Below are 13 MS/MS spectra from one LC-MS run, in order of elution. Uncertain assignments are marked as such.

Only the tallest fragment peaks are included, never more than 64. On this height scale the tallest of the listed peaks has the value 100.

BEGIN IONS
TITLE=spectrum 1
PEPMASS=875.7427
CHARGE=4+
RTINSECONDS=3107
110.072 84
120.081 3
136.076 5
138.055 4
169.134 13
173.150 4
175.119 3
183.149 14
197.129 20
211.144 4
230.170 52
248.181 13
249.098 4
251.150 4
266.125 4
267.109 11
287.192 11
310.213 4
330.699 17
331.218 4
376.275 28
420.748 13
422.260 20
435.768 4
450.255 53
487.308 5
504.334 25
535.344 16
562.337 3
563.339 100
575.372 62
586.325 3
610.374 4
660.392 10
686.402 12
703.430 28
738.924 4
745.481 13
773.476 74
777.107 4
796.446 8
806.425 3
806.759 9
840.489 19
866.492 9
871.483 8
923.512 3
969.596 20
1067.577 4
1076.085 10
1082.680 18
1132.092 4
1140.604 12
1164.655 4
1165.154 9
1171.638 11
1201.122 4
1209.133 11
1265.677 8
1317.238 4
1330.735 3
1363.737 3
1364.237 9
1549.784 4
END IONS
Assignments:
376.28: y1+ +K(+229.16)
504.33: y2+ +Q
575.37: y3+ +A
703.43: y4+ +Q
840.49: y5+ +H
420.75: y5++
1171.64: y8+ +PSF
586.33: y8++
1076.09: y17++
1140.60: y18++ +E
1209.13: y19++ +H
806.43: y19+++
1265.68: y20++ +I
1363.74: y22++ +PV
287.19: b1+ +(+229.16)-G
450.26: b2+ +Y
563.34: b3+ +I
660.39: b4+ +P
773.48: b5+ +I
969.60: b7+ +PV
1082.68: b8+ +I
610.37: b9++ +H
738.92: b11++ +EQ
1164.66: b19++
487.31: y2-NH3+
686.40: y4-NH3+
1067.58: y17-NH3++
1132.09: y18-NH3++
422.26: a2+
535.34: a3+
745.48: a5+
169.13: internal PV-CO
183.15: internal IP-CO
197.13: internal PV
211.14: internal IP
249.10: internal HE-H2O
251.15: internal IH
266.13: internal HQ
267.11: internal HE
310.21: internal IPV
110.07: imm. H
120.08: imm. F
136.08: imm. Y
230.17: intact tag
806.76: y19+++ isotope
1165.15: b19++ isotope
1364.24: y22++ isotope
Top hit: (+229.16)-GYIPIPVIHEQNITRPAAQPSFHQAQK(+229.16) isolated at M+1
ID confidence: 99%

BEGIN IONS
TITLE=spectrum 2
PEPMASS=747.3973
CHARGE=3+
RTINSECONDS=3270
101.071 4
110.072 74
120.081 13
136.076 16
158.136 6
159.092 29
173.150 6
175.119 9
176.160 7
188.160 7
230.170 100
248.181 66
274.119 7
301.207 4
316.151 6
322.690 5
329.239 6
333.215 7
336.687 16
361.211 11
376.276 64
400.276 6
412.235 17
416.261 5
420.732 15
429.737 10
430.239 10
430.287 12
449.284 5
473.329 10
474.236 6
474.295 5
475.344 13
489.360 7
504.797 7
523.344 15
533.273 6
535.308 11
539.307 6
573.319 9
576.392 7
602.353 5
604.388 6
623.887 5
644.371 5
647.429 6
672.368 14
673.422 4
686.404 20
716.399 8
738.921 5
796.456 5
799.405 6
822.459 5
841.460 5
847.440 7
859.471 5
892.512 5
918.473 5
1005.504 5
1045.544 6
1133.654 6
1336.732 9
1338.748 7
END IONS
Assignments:
376.28: y1+ +K(+229.16)
475.34: y2+ +V
604.39: y3+ +E
822.46: y5+ +SM
535.31: b3+ +(+229.16)-FTG
672.37: b4+ +H
336.69: b4++
429.74: b6++ +VS
420.73: b6-H2O++
644.37: a4+
110.07: imm. H
120.08: imm. F
159.09: imm. W
230.17: intact tag
430.24: b6++ isotope
Top hit: (+229.16)-FTGHVSWVGN(+0.98)TSMEVK(+229.16) isolated at M+2
ID confidence: 50%
Other candidates: (+229.16)-FTGHVSWVGNTSMEVK(+229.16) isolated at M+3, 30%

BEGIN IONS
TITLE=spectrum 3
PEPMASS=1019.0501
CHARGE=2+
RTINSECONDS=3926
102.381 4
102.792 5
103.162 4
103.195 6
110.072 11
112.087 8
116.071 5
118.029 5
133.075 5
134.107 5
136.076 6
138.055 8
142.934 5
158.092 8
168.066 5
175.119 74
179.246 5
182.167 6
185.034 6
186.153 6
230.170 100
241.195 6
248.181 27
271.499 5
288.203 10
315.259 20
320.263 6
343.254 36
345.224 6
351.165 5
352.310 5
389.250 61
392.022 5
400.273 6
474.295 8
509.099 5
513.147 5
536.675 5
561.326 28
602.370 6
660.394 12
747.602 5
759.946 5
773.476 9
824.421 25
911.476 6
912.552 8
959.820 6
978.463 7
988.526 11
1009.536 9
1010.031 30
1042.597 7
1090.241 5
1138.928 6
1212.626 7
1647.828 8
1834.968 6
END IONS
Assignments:
175.12: y1+ +R
288.20: y2+ +L
389.25: y3+ +T
978.46: y9+
343.25: b1+ +(+229.16)-I
474.30: b2+ +M
561.33: b3+ +S
660.39: b4+ +V
773.48: b5+ +I
1647.83: b13+
824.42: b13++
158.09: y1-NH3+
912.55: b6-NH3+
315.26: a1+
1009.54: p-H2O++
1010.03: p-NH3++
112.09: imm. R-NH3
230.17: intact tag
Top hit: (+229.16)-IMSVIREWGSGSDTLR isolated at M+1
ID confidence: 99%

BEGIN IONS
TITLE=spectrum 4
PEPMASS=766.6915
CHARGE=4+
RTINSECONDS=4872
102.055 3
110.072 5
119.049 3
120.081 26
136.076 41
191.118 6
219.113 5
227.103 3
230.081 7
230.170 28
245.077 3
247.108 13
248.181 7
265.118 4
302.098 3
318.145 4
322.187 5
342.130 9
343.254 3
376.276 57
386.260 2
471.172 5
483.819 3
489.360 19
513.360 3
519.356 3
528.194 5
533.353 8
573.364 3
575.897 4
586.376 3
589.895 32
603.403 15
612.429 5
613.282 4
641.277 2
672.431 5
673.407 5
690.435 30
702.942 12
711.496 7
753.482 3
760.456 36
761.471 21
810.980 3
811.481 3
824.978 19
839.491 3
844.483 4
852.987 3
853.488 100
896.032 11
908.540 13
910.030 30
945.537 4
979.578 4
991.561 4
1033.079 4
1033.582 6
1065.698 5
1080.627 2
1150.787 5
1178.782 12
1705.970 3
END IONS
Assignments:
376.28: y1+ +K(+229.16)
489.36: y2+ +I
603.40: y3+ +N
690.44: y4+ +S
761.47: y5+ +A
908.54: y6+ +F
979.58: y7+ +A
1080.63: y8+ +T
483.82: b7++
1065.70: b8+ +V
533.35: b8++
1178.78: b9+ +L
589.90: b9++
702.94: b11++ +PE
760.46: b12++ +D
824.98: b13++ +E
1705.97: b14+ +G
853.49: b14++
910.03: b15++ +I
991.56: b16++ +Y
586.38: y3-NH3+
672.43: y4-H2O+
673.41: y4-NH3+
753.48: b5-NH3+
844.48: b14-H2O++
1033.08: b17-H2O++
1033.58: b17-NH3++
1150.79: a9+
191.12: internal AF-CO
219.11: internal AF
227.10: internal PE
245.08: internal ED
247.11: internal YT-H2O
265.12: internal YT
302.10: internal DEG
342.13: internal PED
471.17: internal PEDE
528.19: internal PEDEG
641.28: internal PEDEGI
102.06: imm. E
120.08: imm. F
136.08: imm. Y
230.17: intact tag
Top hit: (+229.16)-ASLRIPVVLPEDEGIYTAFASNIK(+229.16) isolated at M+2
ID confidence: 99%

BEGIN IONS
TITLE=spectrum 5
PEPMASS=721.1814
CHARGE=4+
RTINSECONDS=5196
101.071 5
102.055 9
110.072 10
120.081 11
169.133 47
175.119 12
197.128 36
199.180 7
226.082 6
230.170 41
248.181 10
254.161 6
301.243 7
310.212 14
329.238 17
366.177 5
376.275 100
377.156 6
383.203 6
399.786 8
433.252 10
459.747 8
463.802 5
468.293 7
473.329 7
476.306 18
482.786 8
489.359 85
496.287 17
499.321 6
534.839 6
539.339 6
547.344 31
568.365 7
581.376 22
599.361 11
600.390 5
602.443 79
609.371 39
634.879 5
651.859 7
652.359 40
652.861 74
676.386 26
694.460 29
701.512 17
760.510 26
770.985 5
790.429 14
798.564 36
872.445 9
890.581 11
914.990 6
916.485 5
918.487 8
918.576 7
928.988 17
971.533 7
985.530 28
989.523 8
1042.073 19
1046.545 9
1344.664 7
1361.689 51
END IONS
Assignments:
376.28: y1+ +K(+229.16)
489.36: y2+ +I
602.44: y3+ +L
701.51: y4+ +V
798.56: y5+ +P
399.79: y5++
760.51: y11++
329.24: b1+ +(+229.16)-V
476.31: b2+ +F
547.34: b3+ +A
676.39: b4+ +E
790.43: b5+ +N
918.49: b6+ +Q
989.52: b7+ +A
1046.55: b8+ +G
1361.69: b11+ +LSD
872.45: b14++ +PRE
928.99: b15++ +L
985.53: b16++ +L
1042.07: b17++ +L
1344.66: b11-NH3+
301.24: a1+
169.13: internal PV-CO
197.13: internal PV
254.16: internal PR
310.21: internal LPV
383.20: internal PRE
496.29: internal PREL
609.37: internal PRELL
101.07: imm. Q
102.06: imm. E
120.08: imm. F
230.17: intact tag
Top hit: (+229.16)-VFAENQAGLSDPRELLLPVLIK(+229.16) isolated at M+1
ID confidence: 99%

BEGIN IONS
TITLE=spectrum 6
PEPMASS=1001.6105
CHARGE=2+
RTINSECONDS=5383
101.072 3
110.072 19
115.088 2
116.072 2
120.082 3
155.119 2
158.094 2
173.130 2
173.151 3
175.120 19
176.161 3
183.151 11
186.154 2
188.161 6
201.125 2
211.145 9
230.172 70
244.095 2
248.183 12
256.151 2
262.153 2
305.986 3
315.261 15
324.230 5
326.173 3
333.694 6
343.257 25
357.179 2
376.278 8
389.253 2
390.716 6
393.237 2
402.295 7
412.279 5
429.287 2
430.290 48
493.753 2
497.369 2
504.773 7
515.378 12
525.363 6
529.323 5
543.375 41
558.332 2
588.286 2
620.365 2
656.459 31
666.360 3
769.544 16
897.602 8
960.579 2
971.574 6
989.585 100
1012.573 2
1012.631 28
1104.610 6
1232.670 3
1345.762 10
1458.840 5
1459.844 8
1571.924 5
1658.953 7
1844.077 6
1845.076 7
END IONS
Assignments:
175.12: y1+ +R
666.36: y6+
989.59: y9+ +PIL
1104.61: y10+ +D
1232.67: y11+ +Q
1345.76: y12+ +L
1458.84: y13+ +I
1571.92: y14+ +I
1658.95: y15+ +S
343.26: b1+ +(+229.16)-L
430.29: b2+ +S
543.38: b3+ +I
656.46: b4+ +I
769.54: b5+ +L
897.60: b6+ +Q
1012.63: b7+ +D
158.09: y1-NH3+
971.57: y9-H2O+
412.28: b2-H2O+
525.36: b3-H2O+
315.26: a1+
402.30: a2+
515.38: a3+
173.13: internal SI-CO
183.15: internal PI-CO
201.13: internal SI
211.15: internal PI
244.10: internal QD
324.23: internal PIL
326.17: internal DPI
357.18: internal LQD
558.33: internal PILFS
101.07: imm. Q
120.08: imm. F
230.17: intact tag
1459.84: y13+ isotope
Top hit: (+229.16)-LSIILQDPILFSGSIR isolated at M+1
ID confidence: 90%

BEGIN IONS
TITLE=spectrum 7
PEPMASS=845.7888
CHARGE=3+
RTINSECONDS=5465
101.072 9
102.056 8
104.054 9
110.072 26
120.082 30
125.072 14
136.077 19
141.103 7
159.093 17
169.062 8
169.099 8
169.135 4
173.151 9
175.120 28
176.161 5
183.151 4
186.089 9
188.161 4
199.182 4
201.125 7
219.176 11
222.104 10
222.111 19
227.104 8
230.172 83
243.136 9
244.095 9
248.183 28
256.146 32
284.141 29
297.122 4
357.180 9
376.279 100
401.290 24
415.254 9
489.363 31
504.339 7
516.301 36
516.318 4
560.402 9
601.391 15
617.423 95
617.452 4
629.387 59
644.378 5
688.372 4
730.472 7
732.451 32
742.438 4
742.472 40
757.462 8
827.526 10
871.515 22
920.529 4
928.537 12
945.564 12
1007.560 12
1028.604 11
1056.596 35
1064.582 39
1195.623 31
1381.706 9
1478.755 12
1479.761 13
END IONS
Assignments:
175.12: y1+ +R
401.29: y3+ +LL
516.32: y4+ +D
644.38: y5+ +Q
757.46: y6+ +L
920.53: y7+ +Y
1007.56: y8+ +S
1064.58: y9+ +G
1195.62: y10+ +M
1381.71: y11+ +W
1478.76: y12+ +P
415.25: b2+ +(+229.16)-GQ
516.30: b3+ +T
629.39: b4+ +L
742.47: b5+ +L
871.52: b6+ +E
928.54: b7+ +G
1056.60: b8+ +Q
601.39: a4+
1028.60: a8+
357.18: internal LQD
101.07: imm. Q
102.06: imm. E
104.05: imm. M
136.08: imm. Y
159.09: imm. W
230.17: intact tag
1479.76: y12+ isotope
Top hit: (+229.16)-GQTLLEGQPWMGSYLQDLLR isolated at M+1
ID confidence: 90%

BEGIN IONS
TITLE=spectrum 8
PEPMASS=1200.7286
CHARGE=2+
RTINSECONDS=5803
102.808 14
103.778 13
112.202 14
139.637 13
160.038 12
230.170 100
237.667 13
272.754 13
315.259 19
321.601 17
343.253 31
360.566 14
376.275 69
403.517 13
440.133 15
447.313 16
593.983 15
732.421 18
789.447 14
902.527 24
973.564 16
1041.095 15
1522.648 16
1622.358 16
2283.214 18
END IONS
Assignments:
376.28: y1+ +K(+229.16)
447.31: y2+ +A
343.25: b1+ +(+229.16)-L
732.42: b5+
789.45: b6+ +G
902.53: b7+ +L
973.56: b8+ +A
315.26: a1+
230.17: intact tag
Top hit: (+229.16)-LANFGGLAVGLGIGALAEVAK(+229.16) isolated at M+1
ID confidence: 90%

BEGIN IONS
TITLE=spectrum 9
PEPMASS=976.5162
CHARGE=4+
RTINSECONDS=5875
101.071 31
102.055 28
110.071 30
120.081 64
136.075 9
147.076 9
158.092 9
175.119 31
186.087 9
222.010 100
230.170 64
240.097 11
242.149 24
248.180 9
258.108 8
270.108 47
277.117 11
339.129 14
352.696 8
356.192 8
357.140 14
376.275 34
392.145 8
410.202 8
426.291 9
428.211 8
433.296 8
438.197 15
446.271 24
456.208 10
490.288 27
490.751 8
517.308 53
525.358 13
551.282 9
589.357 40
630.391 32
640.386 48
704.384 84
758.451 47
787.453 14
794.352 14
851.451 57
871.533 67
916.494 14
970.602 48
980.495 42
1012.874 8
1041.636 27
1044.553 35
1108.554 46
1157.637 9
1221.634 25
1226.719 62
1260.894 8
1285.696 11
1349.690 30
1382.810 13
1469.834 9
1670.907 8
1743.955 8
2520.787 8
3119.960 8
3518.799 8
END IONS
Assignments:
175.12: y1+ +R
446.27: y4+ +SAL
517.31: y5+ +A
630.39: y6+ +I
758.45: y7+ +Q
871.53: y8+ +I
970.60: y9+ +V
1041.64: y10+ +A
1226.72: y12+ +GQ
1382.81: y14+ +GV
1469.83: y15+ +S
1670.91: y17+ +SN
490.29: b2+ +(+229.16)-M(+15.99)L
589.36: b3+ +V
704.38: b4+ +D
851.45: b5+ +F
980.50: b6+ +E
1108.55: b7+ +Q
1221.63: b8+ +L
1349.69: b9+ +Q
158.09: y1-NH3+
426.29: b2-CH4SO+
525.36: b3-CH4SO+
640.39: b4-CH4SO+
787.45: b5-CH4SO+
916.49: b6-CH4SO+
1044.55: b7-CH4SO+
1157.64: b8-CH4SO+
1285.70: b9-CH4SO+
186.09: internal NA
240.10: internal EQ-H2O
242.15: internal QL
258.11: internal EQ
270.11: internal PGD
277.12: internal FE
356.19: internal IQN
357.14: internal PGDS
392.15: internal DFE
456.21: internal PGDSV
101.07: imm. Q
102.06: imm. E
120.08: imm. F
230.17: intact tag
Top hit: (+229.16)-M(+15.99)LVDFEQLQPGDSVIQNASNSGVGQAVIQIASALR isolated at M+2
ID confidence: 90%

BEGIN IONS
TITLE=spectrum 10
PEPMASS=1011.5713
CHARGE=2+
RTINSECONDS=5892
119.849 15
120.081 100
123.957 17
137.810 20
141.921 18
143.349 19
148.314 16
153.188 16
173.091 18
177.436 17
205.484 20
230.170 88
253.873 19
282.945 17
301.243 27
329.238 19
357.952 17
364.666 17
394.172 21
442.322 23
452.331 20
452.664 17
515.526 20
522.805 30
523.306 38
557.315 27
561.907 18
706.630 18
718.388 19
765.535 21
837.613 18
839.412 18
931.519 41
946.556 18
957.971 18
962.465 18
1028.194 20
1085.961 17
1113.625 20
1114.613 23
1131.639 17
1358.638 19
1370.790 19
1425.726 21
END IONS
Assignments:
329.24: b1+ +(+229.16)-V
442.32: b2+ +L
931.52: b6+
1131.64: b8+ +LS
1113.63: b8-H2O+
1114.61: b8-NH3+
301.24: a1+
120.08: imm. F
230.17: intact tag
Top hit: (+229.16)-VLFNNNLSFIVVEANV isolated at M+1
ID confidence: 60%

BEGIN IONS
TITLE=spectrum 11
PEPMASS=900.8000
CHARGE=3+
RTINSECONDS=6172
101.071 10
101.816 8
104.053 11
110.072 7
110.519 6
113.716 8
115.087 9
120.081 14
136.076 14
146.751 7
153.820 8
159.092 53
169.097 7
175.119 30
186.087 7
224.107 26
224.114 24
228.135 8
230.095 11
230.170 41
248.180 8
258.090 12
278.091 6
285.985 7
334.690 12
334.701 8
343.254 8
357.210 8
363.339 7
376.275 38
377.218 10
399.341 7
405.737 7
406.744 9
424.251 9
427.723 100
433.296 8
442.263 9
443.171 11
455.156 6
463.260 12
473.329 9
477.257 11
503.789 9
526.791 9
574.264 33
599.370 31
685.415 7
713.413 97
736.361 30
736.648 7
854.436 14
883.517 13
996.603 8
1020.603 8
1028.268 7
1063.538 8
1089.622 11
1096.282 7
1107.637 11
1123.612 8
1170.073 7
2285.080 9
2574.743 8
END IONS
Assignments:
574.26: y5+
343.25: b1+ +(+229.16)-L
599.37: b3+ +QQ
713.41: b4+ +N
1020.60: b7+ +PPL
1107.64: b8+ +S
1089.62: b8-H2O+
685.42: a4+
443.17: internal PC(+57.02)GQ
101.07: imm. Q
104.05: imm. M
120.08: imm. F
159.09: imm. W
230.17: intact tag
Top hit: (+229.16)-LQQNPPLSWLVGPFTSMPC(+57.02)GQL isolated at M+1
ID confidence: 90%

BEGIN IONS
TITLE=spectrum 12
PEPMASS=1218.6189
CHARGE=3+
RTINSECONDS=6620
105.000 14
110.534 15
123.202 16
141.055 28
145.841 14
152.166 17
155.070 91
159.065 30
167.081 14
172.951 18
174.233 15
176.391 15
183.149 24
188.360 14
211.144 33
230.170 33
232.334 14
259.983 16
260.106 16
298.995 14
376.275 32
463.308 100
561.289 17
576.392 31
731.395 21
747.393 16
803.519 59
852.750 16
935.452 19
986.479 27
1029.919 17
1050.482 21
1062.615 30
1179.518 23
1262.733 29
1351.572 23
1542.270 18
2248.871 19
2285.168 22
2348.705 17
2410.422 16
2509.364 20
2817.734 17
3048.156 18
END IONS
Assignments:
376.28: y1+ +K(+229.16)
463.31: y2+ +S
576.39: y3+ +L
803.52: y5+ +NL
1062.62: y7+ +MQ
1262.73: y9+ +SI
561.29: b3+ +(+229.16)-AME
731.40: b5+ +GL
935.45: b7+ +GM(+15.99)
1050.48: b8+ +D
1179.52: b9+ +E
1351.57: b11+ +GD
986.48: b8-CH4SO+
230.17: intact tag
Top hit: (+229.16)-AMEGLGM(+15.99)DEGDGEASILPIMQSIMQNLLSK(+229.16) isolated at M+1
ID confidence: 85%

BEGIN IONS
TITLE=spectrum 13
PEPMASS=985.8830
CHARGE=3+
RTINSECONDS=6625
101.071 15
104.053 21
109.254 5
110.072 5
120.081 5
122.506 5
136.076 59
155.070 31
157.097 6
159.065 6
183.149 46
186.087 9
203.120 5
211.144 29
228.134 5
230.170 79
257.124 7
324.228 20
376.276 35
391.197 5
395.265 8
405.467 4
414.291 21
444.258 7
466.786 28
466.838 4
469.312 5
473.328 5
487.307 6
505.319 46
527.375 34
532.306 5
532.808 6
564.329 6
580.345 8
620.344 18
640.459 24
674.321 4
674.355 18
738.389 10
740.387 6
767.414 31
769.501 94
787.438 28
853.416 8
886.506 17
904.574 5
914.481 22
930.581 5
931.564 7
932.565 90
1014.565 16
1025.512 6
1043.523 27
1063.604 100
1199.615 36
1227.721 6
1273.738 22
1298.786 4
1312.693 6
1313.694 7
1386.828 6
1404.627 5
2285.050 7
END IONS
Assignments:
376.28: y1+ +K(+229.16)
505.32: y2+ +E
620.34: y3+ +D
767.41: y4+ +F
914.48: y5+ +F
1043.52: y6+ +E
1199.62: y8+ +GV
1312.69: y9+ +L
414.29: b2+ +(+229.16)-LA
527.38: b3+ +I
640.46: b4+ +I
769.50: b5+ +E
932.57: b6+ +Y
1063.60: b7+ +M
1273.74: b9+ +PL
1386.83: b10+ +L
487.31: y2-H2O+
1025.51: y6-H2O+
740.39: y11-H2O++
904.57: a6+
157.10: internal GV
183.15: internal PL-CO
186.09: internal GQ
211.14: internal PL
257.12: internal AGQ
324.23: internal PLL
395.27: internal PLLA
580.35: internal PLLAGQ
101.07: imm. Q
104.05: imm. M
120.08: imm. F
136.08: imm. Y
230.17: intact tag
1313.69: y9+ isotope
Top hit: (+229.16)-LAIIEYMPLLAGQLGVEFFDEK(+229.16) isolated at M+1
ID confidence: 95%

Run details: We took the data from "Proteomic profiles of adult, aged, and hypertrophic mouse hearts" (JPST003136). The sample was obtained from Mus musculus. Left ventricles homogenized and sonicated, trypsin digested, TMT 10-plex labelled, high-pH reversed-phase fractionated; nanoLC on Easy-nLC, 120 min gradient, Q-Exactive HF DDA top 15. Recorded for this sample: strain: C57BL/6J; material: heart left ventricle. Digestion protease: trypsin. Fragment ions were generated by HCD.